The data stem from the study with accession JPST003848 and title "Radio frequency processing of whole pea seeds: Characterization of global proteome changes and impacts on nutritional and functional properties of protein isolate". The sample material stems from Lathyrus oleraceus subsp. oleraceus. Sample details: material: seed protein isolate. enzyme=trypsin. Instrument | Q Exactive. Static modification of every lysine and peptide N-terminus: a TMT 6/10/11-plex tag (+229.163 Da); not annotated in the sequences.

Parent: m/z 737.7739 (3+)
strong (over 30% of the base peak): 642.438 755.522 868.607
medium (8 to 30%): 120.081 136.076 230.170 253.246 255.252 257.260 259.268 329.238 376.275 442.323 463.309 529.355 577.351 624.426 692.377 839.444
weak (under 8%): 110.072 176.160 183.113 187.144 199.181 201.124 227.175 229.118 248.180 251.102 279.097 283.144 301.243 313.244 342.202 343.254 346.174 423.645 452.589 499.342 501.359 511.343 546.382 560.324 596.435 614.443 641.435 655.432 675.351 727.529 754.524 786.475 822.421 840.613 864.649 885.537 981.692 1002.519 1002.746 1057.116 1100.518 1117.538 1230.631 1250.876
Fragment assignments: 376.275 is y1+ | 463.309 is y2+ | 577.351 is y3+ | 692.377 is y4+ | 839.444 is y5+ | 1002.519 is y6+ | 1117.538 is y7+ | 1230.631 is y8+ | 329.238 is b1+ | 442.323 is b2+ | 529.355 is b3+ | 642.438 is b4+ | 755.522 is b5+ | 868.607 is b6+ | 981.692 is b7+ | 560.324 is y3-NH3+ | 675.351 is y4-NH3+ | 822.421 is y5-NH3+ | 1100.518 is y7-NH3+ | 511.343 is b3-H2O+ | 624.426 is b4-H2O+ | 301.243 is a1+ | 501.359 is a3+ | 614.443 is a4+ | 727.529 is a5+ | 840.613 is a6+ | 183.113 is LS-H2O internal | 199.181 is LL-CO internal | 201.124 is LS internal | 227.175 is LL internal | 229.118 is LD internal | 251.102 is DY-CO internal | 279.097 is DY internal | 342.202 is LLD internal | 120.081 is Imm-F | 136.076 is Imm-Y | 230.170 is tag ion
First choice: VLSLLILLDYFDNSK
Probability: 0.99
Mods: only the fixed ones; Chemical formula: C99[13C]8H173N19[15N]2O28; Error: +1.4 ppm; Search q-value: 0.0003; Measured neutral mass: 2210.300 Da